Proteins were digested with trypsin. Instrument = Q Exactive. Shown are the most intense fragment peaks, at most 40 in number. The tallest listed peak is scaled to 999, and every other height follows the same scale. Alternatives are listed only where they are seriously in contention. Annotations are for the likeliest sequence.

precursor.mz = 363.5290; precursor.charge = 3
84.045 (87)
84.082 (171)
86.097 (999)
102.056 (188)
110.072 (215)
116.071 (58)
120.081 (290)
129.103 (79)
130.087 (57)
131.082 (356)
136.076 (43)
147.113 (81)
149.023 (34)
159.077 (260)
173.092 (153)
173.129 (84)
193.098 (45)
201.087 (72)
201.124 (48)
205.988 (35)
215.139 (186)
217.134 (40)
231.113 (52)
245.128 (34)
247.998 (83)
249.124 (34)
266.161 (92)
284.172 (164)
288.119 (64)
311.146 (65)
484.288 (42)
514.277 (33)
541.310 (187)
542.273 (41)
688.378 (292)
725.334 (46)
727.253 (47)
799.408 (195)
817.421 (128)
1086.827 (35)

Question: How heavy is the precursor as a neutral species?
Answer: In daltons, 1087.565, from (m/z − 1.00728) × 3.

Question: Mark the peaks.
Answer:
- y1 +K, 147.113
- y2 +H, 284.172
- y4 +SL, 484.288
- y5 +G, 541.310
- y6 +F, 688.378
- y7 +E, 817.421
- b2 +LS, 201.124
- y1-H2O, 129.103
- y1-NH3, 130.087
- y2-H2O, 266.161
- y7-H2O, 799.408
- a2, 173.129
- int(SA-CO), 131.082
- int(SA), 159.077
- int(AE-CO), 173.092
- int(AE), 201.087
- int(SAE), 288.119
- immonium E-H2O, 84.045
- immonium K-NH3, 84.082
- immonium L/I, 86.097
- immonium E, 102.056
- immonium H, 110.072
- immonium F, 120.081

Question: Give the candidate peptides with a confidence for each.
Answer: LSAEFGSLHK
Est. probability: 0.99

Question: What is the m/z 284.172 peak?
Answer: For m/z 284.172, the assignment is y2: the last 2 residues (HK), charge 1+.

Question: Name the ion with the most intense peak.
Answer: The ion immonium L/I accounts for m/z 86.097: the immonium ion of leucine or isoleucine.

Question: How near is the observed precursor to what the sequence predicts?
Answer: The calculated value is m/z 363.5293, and the resulting error is -1.0 ppm.